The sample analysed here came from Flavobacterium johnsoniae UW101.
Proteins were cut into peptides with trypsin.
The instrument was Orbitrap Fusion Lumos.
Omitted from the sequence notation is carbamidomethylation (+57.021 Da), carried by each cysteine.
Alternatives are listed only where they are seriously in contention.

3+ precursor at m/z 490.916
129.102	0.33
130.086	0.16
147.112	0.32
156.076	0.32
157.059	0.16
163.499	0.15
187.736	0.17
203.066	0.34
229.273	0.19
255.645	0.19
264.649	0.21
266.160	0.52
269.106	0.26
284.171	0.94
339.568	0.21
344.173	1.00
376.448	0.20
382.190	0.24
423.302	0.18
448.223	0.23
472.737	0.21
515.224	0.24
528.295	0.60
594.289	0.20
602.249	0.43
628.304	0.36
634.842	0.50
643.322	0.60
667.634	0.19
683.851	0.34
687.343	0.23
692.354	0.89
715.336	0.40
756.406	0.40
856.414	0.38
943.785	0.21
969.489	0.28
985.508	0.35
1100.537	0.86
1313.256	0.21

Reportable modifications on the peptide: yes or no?
Yes. What should be reported: deamidation on N2.

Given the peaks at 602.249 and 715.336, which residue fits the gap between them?
The residue matching the gap of 113.087 is leucine or isoleucine (L/I), residue mass 113.084.

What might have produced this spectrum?
SN[Deamidated]GERGILDLMHK (prob. 0.99)

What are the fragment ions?
y2	284.171
y12++	692.354
y5	643.322
y4	528.295
y2-H2O	266.160
y11++	634.842
b6	602.249
b7	715.336
y6	756.406
b2	203.066
y1-H2O	129.102
y1	147.112
int MH	269.106
int LMH	382.190
a7	687.343
y4++	264.649
b11++	594.289
y1-NH3	130.086

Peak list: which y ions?
y1, y2, y4, y5, y6, y11 and y12.

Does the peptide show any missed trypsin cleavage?
Missed sites: 1, after R5.